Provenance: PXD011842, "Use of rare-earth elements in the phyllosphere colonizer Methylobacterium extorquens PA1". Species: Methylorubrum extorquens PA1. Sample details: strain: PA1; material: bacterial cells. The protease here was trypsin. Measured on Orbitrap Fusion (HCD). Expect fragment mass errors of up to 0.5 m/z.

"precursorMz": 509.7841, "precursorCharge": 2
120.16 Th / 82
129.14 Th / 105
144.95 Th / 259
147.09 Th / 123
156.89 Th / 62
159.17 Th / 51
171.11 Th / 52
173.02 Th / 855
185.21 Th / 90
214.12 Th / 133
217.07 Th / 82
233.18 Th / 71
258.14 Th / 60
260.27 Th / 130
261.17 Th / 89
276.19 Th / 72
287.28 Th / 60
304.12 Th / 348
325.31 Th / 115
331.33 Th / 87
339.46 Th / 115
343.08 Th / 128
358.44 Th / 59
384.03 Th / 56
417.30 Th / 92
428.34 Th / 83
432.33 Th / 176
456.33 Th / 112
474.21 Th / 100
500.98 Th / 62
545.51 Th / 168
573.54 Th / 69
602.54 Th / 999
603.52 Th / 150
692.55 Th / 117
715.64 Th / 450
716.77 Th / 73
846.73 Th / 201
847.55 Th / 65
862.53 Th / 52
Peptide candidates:
- (+43.01)-EMLGLTALK (confidence 90%)
Modified residues: carbamylation on the N-terminus | Calculated monoisotopic mass: 1017.5529 Da | Intensity explained: 76%
Fragment matches: y1 (147.09), y2 (260.27), y3 (331.33), y4 (432.33), y4 2+ (217.07), y5 (545.51), y6 (602.54), y7 (715.64), y7 2+ (358.44), y8 (846.73), b1 (173.02), b2 (304.12), b3 (417.30), b4 (474.21), y1-H2O (129.14), b4-H2O (456.33), a1 (144.95), a2 (276.19), prec-H2O 2+ (500.98), y6 isotope (603.52), y7 isotope (716.77), y8 isotope (847.55)